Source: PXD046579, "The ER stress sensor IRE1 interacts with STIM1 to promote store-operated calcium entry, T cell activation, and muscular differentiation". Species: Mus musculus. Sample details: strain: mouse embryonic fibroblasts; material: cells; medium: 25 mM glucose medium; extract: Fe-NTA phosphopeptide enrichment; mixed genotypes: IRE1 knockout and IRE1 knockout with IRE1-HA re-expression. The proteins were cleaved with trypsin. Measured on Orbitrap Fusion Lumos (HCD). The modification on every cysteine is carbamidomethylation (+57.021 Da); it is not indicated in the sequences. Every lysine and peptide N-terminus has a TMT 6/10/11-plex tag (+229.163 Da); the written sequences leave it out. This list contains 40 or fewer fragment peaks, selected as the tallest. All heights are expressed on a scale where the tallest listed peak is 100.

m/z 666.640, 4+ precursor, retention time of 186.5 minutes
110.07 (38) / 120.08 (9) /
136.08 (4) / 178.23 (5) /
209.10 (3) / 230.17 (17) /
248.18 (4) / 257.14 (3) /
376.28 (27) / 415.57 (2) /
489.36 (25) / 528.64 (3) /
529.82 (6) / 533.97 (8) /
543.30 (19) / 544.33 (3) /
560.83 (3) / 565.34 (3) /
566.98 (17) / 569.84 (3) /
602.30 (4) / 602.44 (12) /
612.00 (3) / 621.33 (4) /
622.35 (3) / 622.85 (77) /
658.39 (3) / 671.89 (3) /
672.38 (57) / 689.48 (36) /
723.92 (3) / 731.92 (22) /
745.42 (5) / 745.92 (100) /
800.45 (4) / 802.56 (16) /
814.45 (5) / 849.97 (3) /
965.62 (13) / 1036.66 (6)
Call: EENVKADVFHAYLSLLK, 0.99
Modifications: only the fixed ones; Elemental formula: C115[13C]12H202N25[15N]3O33; Monoisotopic mass: 2662.5303 Da; Intensity explained: 87%; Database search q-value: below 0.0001; Neutral mass: 2662.531 Da; Residues the ladder does not order: E1-N3, V4-K5
Matched peaks:
110.07 (38) "imm H" / 120.08 (9) "imm F" /
136.08 (4) "imm Y" / 178.23 (5) "none" /
209.10 (3) "internal-HA" / 230.17 (17) "whole tag" /
248.18 (4) "none" / 257.14 (3) "none" /
376.28 (27) "y_1+" / 415.57 (2) "none" /
489.36 (25) "y_2+" / 528.64 (3) "none" /
529.82 (6) "b_5++" / 533.97 (8) "none" /
543.30 (19) "b_10+++" / 544.33 (3) "internal-KAD" /
560.83 (3) "none" / 565.34 (3) "b_6++" /
566.98 (17) "b_11+++" / 569.84 (3) "none" /
602.30 (4) "b_3+" / 602.44 (12) "y_3+" /
612.00 (3) "none" / 621.33 (4) "b_12+++" /
622.35 (3) "none" / 622.85 (77) "b_7++" /
658.39 (3) "none" / 671.89 (3) "none" /
672.38 (57) "b_8++" / 689.48 (36) "y_4+" /
723.92 (3) "none" / 731.92 (22) "none" /
745.42 (5) "none" / 745.92 (100) "b_9++" /
800.45 (4) "none" / 802.56 (16) "y_5+" /
814.45 (5) "b_10++" / 849.97 (3) "b_11++" /
965.62 (13) "y_6+" / 1036.66 (6) "y_7+"